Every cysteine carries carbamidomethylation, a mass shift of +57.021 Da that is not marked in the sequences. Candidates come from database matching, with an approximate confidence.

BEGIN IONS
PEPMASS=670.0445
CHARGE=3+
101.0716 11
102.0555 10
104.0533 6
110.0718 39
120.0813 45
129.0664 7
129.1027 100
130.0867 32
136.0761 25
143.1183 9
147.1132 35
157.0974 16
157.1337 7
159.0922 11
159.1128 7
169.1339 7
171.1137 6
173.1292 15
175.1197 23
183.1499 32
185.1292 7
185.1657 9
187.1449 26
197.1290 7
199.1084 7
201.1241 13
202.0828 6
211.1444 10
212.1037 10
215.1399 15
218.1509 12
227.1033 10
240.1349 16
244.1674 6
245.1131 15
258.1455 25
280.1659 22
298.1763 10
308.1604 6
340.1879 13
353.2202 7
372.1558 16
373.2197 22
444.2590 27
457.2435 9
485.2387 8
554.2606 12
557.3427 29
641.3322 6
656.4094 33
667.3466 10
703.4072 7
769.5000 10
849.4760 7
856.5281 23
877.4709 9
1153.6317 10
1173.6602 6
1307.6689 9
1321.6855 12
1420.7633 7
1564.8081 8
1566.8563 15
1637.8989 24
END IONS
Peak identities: 110.0718: imm(H); 129.1027: a2; 130.0867: y1-NH3; 147.1132: y1; 157.0974: b2; 201.1241: y2-NH3; 202.0828: int. SGG; 218.1509: y2; 240.1349: b3-H2O; 258.1455: b3; 298.1763: y5^2; 353.2202: b4-H2O; 1153.6317: y10; 1564.8081: b16; 1566.8563: y15; 1637.8989: y16
Top candidate: GVTIASGGVLPNIHPELLAK with a sodium ion in place of a proton (+21.982 Da); the site is not settled [tentative]

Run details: Organism: Homo sapiens. Recorded for this sample: strain: HCT116 RAD21-mAID-mClover OsTIR1; material: chromatin-bound protein immunoprecipitate. Protein digestion was performed with trypsin. The mass spectrometer used for acquisition was Q Exactive. The peak lists were processed by MaxQuant, which moves fragments of known charge to their 1+ m/z.